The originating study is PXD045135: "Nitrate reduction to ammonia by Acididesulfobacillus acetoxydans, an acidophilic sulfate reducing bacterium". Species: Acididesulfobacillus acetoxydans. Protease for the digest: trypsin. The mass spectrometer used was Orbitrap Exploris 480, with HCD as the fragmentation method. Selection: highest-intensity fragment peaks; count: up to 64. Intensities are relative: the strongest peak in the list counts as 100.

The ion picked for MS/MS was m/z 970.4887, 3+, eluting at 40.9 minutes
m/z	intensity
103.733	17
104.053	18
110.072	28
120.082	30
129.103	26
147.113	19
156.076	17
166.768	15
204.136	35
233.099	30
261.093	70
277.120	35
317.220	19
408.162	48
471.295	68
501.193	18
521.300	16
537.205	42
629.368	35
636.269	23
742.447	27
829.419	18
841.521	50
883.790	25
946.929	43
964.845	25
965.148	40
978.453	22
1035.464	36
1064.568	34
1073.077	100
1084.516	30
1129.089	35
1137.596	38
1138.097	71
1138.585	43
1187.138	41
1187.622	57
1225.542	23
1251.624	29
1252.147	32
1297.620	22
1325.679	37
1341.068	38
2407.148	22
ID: MEFEVEPFQNFVQGNHLVIGTPGIGK, carrying a sodium ion in place of a proton (+21.982 Da) at an undetermined site
Est. probability: 0.40
Measured neutral mass: 2908.444 Da
Annotation:
- 104.05: imm(M)
- 110.07: imm(H)
- 120.08: imm(F)
- 129.10: y1-H2O
- 147.11: y1
- 204.14: y2
- 233.10: a2
- 261.09: b2
- 277.12: EF internal
- 317.22: y3
- 408.16: b3
- 471.30: y5
- 537.21: b4
- 629.37: y7
- 636.27: b5
- 742.45: y8
- 841.52: y9
- 883.79: y24(3+)
- 1084.52: b18(2+)
- 1129.09: y21-NH3(2+)
- 1137.60: y21(2+)
- 1138.10: y21(2+) iso1
- 1187.14: y22(2+)